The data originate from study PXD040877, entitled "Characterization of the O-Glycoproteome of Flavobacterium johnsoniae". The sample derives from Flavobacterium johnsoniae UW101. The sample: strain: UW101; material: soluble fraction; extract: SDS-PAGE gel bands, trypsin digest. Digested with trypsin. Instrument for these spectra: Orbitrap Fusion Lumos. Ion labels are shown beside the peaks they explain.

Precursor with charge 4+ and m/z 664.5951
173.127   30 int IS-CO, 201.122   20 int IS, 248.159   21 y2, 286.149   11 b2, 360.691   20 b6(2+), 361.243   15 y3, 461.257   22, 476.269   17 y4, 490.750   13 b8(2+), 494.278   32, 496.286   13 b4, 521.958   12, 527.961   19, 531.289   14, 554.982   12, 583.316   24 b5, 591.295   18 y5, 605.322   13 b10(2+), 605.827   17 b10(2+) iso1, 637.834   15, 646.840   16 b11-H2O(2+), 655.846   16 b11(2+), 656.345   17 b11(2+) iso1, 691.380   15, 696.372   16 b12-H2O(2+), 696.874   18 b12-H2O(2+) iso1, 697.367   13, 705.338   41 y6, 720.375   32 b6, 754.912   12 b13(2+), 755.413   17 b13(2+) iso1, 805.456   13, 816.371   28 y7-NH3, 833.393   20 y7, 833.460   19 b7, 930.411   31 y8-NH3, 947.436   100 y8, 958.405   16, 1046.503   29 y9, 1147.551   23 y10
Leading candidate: REPISHIM[+15.9949]TKTVVTVNQNDDLTK
Confidence: secure
Theoretical neutral mass: 2654.3698 Da
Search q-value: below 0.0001
Species: Flavobacterium johnsoniae